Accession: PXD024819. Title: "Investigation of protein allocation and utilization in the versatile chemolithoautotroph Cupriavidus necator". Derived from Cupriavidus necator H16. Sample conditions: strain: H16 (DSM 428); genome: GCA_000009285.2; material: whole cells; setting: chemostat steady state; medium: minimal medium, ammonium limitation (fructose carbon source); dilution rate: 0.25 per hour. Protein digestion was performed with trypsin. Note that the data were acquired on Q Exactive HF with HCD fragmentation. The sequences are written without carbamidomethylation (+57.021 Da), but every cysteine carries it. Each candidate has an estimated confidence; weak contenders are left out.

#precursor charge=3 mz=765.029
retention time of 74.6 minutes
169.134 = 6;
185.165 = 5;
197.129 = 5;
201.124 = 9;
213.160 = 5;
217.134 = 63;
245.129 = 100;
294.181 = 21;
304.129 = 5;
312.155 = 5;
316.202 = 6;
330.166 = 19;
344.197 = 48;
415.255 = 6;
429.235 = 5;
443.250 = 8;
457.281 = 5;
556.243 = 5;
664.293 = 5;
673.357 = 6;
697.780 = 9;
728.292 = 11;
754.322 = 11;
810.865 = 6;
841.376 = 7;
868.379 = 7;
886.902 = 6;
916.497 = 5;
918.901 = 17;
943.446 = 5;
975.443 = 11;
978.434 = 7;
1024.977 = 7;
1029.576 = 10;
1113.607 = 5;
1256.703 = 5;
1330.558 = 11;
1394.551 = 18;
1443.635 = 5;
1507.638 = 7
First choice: [Delta:H(2)C(2)]-FAVLTDILGDEDHLGDM[Oxidation]DFK (85%); none of these (15%)
Monoisotopic mass: 2292.0620 Da
Intensity explained: 89%
Backbone bonds with an ion: 12 of 19
Order not fixed by the main ion series: F1-A2, G9-D12, G15-D16, M17-D18, F19-K20
Peak annotations:
| m/z | ion |
|---|---|
| 185.165 | VL-CO internal |
| 213.160 | VL internal |
| 217.134 | a2 |
| 245.129 | b2 |
| 294.181 | y2 |
| 312.155 | LTD-H2O internal |
| 316.202 | a3 |
| 330.166 | LTD internal |
| 344.197 | b3 |
| 429.235 | VLTD internal |
| 443.250 | LTDI internal |
| 457.281 | b4 |
| 556.243 | y4 |
| 664.293 | y6-CH4SO |
| 673.357 | b6 |
| 697.780 | y12++ |
| 728.292 | y6 |
| 754.322 | y13++ |
| 810.865 | y14++ |
| 841.376 | y7 |
| 868.379 | y15++ |
| 886.902 | y16-CH4SO++ |
| 918.901 | y16++ |
| 943.446 | y17-CH4SO++ |
| 975.443 | y17++ |
| 978.434 | y8 |
| 1024.977 | y18++ |
| 1330.558 | y12-CH4SO |
| 1394.551 | y12 |
| 1443.635 | y13-CH4SO |
| 1507.638 | y13 |